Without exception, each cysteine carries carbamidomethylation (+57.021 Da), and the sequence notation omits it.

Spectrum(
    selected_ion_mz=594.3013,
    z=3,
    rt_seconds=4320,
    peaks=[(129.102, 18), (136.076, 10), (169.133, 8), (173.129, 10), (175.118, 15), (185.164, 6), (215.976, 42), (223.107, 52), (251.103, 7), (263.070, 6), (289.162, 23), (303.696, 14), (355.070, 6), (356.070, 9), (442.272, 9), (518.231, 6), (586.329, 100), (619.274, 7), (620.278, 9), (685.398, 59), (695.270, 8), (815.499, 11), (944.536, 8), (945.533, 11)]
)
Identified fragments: 136.076 imm(Y) | 175.118 y1 | 223.107 a2 | 251.103 b2 | 263.070 internal DM[Oxidation] | 442.272 y4 | 586.329 y6 | 685.398 y7 | 695.270 b6-H2O
Putative peptide: SYTVDM[Oxidation]LGNVVGSPAVR
Posterior probability: 0.90
Close rivals: none in contention
Modified residues: oxidation on M6; Formula: C76H125N21O26S; Theoretical neutral mass: 1779.8825 Da; Mass error: -0.3 ppm; Cleavages seen: 5 of 16; Organism: Streptococcus mutans; Order not shown by the fragments: S1-Y2, T3-V10, G12-S13, P14-V16

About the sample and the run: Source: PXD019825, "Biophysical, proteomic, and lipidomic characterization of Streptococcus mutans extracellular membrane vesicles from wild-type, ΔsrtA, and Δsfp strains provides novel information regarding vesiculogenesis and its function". Source species: Streptococcus mutans serotype C. Sample details: material: cytoplasmic membrane; medium: Terleckyj defined medium; genotype: sfp deletion. Digestion: trypsin. Measured on Q Exactive HF.